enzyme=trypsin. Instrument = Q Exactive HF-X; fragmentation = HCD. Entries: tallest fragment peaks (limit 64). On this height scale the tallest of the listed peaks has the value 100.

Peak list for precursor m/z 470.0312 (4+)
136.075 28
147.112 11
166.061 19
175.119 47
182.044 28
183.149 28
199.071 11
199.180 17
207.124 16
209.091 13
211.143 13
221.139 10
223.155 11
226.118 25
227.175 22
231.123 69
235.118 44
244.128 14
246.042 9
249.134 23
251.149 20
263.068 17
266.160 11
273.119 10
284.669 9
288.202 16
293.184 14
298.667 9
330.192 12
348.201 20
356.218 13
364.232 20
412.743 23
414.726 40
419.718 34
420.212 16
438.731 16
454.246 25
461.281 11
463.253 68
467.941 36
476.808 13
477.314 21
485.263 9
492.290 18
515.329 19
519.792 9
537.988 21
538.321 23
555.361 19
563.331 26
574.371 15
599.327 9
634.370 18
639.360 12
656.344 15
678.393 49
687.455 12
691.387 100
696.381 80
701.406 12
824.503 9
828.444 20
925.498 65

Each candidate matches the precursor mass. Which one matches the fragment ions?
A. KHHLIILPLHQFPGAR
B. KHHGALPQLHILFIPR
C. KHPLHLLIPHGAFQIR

C, KHPLHLLIPHGAFQIR.

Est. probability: 99%
Fragment assignments: {"y6": 691.387, "y8^2+": 463.253, "y8": 925.498, "y1": 175.119, "y7^2+": 414.726, "y12^3+": 467.941, "y4": 563.331, "y14^3+ isotope": 538.321, "b2-17": 249.134, "y14^3+": 537.988, "internal LHLL": 477.314, "y7": 828.444, "internal HPL": 348.201, "internal LHL": 364.232, "y5": 634.370, "y2": 288.202, "internal PLHLL": 574.371, "b8^2+": 476.808, "y12^2+": 701.406, "internal PLHLLI": 687.455, "b2": 266.160, "b5-17^2+": 298.667, "internal HPLH": 485.263, "y9^2+": 519.792}